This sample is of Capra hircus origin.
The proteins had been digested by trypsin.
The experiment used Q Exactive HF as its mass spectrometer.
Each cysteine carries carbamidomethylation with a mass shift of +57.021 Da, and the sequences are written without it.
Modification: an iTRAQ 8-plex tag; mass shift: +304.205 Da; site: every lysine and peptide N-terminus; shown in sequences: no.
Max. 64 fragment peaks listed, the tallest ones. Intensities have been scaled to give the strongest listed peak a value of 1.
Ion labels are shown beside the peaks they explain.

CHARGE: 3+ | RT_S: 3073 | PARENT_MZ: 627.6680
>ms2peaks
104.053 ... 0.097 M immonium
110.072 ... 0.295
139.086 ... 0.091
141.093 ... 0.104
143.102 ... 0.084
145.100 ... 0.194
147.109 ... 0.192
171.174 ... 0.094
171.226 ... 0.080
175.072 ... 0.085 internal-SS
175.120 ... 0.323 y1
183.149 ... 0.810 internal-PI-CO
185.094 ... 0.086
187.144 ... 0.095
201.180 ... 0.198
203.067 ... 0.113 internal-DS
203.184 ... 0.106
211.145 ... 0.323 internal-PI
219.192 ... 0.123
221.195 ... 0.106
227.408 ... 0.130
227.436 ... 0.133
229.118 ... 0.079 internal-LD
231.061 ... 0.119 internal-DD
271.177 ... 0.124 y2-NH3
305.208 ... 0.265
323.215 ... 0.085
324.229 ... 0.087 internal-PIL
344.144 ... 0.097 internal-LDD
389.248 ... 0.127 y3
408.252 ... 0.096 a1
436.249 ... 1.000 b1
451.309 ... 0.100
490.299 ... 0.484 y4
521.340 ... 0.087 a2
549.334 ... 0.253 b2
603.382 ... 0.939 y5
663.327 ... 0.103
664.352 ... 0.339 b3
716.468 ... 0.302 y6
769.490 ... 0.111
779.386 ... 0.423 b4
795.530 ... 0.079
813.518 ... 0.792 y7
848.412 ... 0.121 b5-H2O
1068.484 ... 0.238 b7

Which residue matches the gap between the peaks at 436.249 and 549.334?
Subtraction gives 113.085, which matches the residue mass of leucine or isoleucine (L/I) (113.084).

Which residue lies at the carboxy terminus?
It is arginine (R).

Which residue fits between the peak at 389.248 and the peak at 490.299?
The step is 101.051; threonine (T) has residue mass 101.048 and matches it.

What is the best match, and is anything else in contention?
MLDDSSDPILTTIR
Assignment confidence: 99%

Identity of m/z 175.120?
m/z 175.120, ion y1, the last residue (R), charge 1+.

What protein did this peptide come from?
Glycogen [starch] synthase (GYS1, A0A452F0W1), residues 448 to 461 (shared; other genes: 2).

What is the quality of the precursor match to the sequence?
A theoretical m/z of 627.6695 puts the error at -2.4 ppm.